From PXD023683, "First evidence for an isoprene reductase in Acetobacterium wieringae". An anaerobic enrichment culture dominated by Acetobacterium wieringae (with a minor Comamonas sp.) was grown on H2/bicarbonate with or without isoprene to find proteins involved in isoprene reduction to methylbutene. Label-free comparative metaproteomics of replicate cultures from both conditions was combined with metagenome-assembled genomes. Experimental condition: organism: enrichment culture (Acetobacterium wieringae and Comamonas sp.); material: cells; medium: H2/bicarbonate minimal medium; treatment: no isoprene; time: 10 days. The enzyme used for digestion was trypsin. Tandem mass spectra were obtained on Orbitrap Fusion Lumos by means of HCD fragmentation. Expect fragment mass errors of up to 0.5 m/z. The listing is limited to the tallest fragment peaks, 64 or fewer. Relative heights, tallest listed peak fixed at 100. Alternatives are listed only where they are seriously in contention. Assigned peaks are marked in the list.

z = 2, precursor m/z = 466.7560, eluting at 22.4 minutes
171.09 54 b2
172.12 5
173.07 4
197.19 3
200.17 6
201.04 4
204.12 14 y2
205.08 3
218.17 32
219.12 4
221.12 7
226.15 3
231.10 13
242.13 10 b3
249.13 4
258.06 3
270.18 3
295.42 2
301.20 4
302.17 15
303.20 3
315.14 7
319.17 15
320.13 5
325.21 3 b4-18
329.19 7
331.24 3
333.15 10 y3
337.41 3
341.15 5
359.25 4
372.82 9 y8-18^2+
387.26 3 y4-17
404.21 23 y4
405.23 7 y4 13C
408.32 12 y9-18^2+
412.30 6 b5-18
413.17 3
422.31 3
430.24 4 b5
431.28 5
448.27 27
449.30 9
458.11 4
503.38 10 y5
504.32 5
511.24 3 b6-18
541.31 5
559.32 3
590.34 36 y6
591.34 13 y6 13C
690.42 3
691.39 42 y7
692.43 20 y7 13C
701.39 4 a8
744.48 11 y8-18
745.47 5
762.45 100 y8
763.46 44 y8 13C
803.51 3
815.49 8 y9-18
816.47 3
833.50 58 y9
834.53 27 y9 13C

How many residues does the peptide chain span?
Residues: 10.

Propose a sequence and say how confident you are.
1. VAATSVAEGK	very strong, 99%

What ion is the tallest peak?
m/z 762.45 is identified as y8, representing the last 8 residues (ATSVAEGK), charge 1+.

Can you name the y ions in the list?
y2, y3, y4, y5, y6, y7, y8 and y9.